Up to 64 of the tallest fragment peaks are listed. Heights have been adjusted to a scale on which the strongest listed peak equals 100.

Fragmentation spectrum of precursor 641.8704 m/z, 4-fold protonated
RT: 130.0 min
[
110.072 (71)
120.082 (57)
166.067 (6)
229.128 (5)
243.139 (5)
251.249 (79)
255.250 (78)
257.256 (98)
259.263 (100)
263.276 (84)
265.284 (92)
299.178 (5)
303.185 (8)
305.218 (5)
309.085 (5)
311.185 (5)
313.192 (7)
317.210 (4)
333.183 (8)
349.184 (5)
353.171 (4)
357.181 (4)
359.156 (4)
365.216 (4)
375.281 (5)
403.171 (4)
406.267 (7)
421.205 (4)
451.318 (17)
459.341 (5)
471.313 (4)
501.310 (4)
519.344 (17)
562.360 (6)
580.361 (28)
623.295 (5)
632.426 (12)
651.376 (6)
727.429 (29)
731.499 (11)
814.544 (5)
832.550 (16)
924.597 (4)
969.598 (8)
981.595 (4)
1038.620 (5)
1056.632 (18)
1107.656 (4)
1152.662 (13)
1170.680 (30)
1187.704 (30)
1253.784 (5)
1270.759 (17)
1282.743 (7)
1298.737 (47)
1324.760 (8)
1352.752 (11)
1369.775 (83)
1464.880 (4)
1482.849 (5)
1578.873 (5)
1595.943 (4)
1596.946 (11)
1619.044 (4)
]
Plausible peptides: {"(+304.21)-TLIVTHSNQALNQLFEK(+304.21)": "confident"}
Precursor mass error: -3.7 ppm
Intensity explained: 41%
Backbone bonds with an ion: 14 of 16
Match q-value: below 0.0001
Measured neutral mass: 2563.452 Da
Order not fixed by the main ion series: N12-L14
Ion assignments: 451.318 y1+, 580.361 y2+, 727.429 y3+, 406.267 b1+, 519.344 b2+, 632.426 b3+, 731.499 b4+, 832.550 b5+, 969.598 b6+, 1056.632 b7+, 1170.680 b8+, 1298.737 b9+, 1369.775 b10+, 1482.849 b11+, 562.360 y2-H2O+, 814.544 b5-H2O+, 1038.620 b7-H2O+, 1152.662 b8-H2O+, 1352.752 b10-NH3+, 1578.873 b12-H2O+, 1282.743 parent++, 110.072 Imm-H, 120.082 Imm-F

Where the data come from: This one is from Cricetulus griseus. The sample: run type: fraction series; strain: CHO-K1 GS; material: cells; extract: tryptic peptides, high pH reversed-phase fraction; fraction: fraction 4. Protein cleavage by trypsin. Spectrometer: timsTOF Pro.